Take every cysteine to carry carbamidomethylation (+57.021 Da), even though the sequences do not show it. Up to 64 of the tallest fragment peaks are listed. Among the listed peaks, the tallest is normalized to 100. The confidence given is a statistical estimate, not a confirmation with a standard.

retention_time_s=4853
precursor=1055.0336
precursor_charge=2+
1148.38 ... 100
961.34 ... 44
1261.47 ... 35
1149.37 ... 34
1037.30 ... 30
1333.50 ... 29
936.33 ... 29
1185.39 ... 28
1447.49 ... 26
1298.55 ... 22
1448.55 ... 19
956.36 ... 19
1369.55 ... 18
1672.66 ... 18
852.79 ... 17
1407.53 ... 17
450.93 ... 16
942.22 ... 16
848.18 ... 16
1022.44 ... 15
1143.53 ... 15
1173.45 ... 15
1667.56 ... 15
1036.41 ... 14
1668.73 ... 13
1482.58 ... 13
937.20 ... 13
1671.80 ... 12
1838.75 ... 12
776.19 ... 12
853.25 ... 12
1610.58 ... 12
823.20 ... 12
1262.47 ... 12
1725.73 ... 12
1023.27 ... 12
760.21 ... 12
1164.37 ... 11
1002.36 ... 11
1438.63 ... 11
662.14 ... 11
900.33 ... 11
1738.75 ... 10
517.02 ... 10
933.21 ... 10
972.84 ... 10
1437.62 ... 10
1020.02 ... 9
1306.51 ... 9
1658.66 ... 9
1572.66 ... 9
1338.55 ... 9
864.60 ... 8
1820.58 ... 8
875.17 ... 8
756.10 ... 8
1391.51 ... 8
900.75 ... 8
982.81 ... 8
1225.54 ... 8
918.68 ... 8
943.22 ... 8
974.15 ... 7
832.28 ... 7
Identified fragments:
- 662.14: b6
- 823.20: y7
- 848.18: b8
- 936.33: y8
- 937.20: y8 isotope
- 961.34: b9
- 1148.38: y10
- 1149.37: y10 isotope
- 1173.45: b11
- 1261.47: y11
- 1262.47: y11 isotope
- 1447.49: y13
- 1448.55: y13 isotope
- 1610.58: y14
- 1667.56: y15
- 1668.73: y15 isotope
- 1672.66: b16
- 1738.75: y16
Sequence: KLEAGYGELPDLATVDFDR
P(correct): 0.90
Modified residues: none
Formula: C94H145N23O32
Mass error: +4.8 ppm
Matched intensity: 43%
Backbone bonds with an ion: 9 of 18
From protein: phosphoserine transaminase (GGE16_005061, A0AAE2MNW3)
Location: 120-138
Order not shown by the fragments: K1-E3, G7-E8, P10-D11, A13-D16, F17-R19

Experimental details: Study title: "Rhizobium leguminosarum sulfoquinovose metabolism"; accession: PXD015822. The sample under study is from Rhizobium cf. leguminosarum. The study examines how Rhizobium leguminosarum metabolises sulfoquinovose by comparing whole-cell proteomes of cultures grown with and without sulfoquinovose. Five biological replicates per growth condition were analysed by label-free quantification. Experimental condition: material: whole cell lysate; treatment: sulfoquinovose. Protease used: trypsin. Which instrument and fragmentation? LTQ Orbitrap Elite and CID. Low-resolution MS/MS; allow 0.5 m/z on fragment masses.